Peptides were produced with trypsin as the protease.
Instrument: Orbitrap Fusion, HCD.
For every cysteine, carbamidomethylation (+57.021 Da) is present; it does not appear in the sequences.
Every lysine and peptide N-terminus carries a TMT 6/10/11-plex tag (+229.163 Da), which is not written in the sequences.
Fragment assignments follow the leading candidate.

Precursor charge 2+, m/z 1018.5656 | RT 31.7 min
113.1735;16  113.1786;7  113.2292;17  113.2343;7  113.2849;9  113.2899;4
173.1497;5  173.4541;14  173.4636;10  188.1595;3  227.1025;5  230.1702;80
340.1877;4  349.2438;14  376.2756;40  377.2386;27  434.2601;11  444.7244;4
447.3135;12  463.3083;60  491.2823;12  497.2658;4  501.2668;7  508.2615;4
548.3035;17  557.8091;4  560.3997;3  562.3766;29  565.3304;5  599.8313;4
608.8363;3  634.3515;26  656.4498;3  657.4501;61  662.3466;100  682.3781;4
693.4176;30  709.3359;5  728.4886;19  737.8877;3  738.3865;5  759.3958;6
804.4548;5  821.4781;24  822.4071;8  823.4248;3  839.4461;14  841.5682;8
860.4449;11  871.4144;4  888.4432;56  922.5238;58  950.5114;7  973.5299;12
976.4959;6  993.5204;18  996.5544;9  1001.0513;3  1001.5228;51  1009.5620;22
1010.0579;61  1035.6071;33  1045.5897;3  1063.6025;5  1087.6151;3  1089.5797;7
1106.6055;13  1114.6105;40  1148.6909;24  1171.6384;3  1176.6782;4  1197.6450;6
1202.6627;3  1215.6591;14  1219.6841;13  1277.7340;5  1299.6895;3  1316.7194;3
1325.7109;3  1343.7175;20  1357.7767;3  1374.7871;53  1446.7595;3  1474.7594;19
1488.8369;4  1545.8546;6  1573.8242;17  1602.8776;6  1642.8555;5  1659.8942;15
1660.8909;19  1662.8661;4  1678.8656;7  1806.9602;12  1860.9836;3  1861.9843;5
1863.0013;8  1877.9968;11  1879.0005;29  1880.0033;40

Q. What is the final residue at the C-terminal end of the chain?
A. Lysine (K).

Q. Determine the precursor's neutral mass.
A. M = (m/z − 1.00728) × 2 = 2035.117 Da.

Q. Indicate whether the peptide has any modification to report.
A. No, nothing to report.

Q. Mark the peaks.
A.
376.2756: y1+
463.3083: y2+
562.3766: y3+
693.4176: y4+
821.4781: y5+
922.5238: y6+
1035.6071: y7+
1148.6909: y8+
1277.7340: y9+
1374.7871: y10+
1488.8369: y11+
1545.8546: y12+
1602.8776: y13+
1659.8942: y14+
377.2386: b1+
434.2601: b2+
491.2823: b3+
548.3035: b4+
662.3466: b5+
759.3958: b6+
888.4432: b7+
1001.5228: b8+
1114.6105: b9+
1215.6591: b10+
1343.7175: b11+
1474.7594: b12+
1573.8242: b13+
804.4548: y5-NH3+
871.4144: b7-NH3+
1197.6450: b10-H2O+
1325.7109: b11-H2O+
1642.8555: b14-H2O+
349.2438: a1+
634.3515: a5+
860.4449: a7+
973.5299: a8+
1446.7595: a12+
1009.5620: precursor-H2O++
1010.0579: precursor-NH3++
227.1025: PE internal
340.1877: PEL internal
682.3781: PELLTQ internal
230.1702: whole tag
1660.8909: y14+ isotope

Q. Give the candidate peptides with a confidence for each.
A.
  FGGGNPELLTQMVSK - 0.99

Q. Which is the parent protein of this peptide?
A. Trifunctional enzyme subunit alpha, mitochondrial (HADHA, P40939), residues 611 to 625.

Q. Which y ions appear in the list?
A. y1, y2, y3, y4, y5, y6, y7, y8, y9, y10, y11, y12, y13 and y14.

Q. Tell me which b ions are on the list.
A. b1, b2, b3, b4, b5, b6, b7, b8, b9, b10, b11, b12 and b13.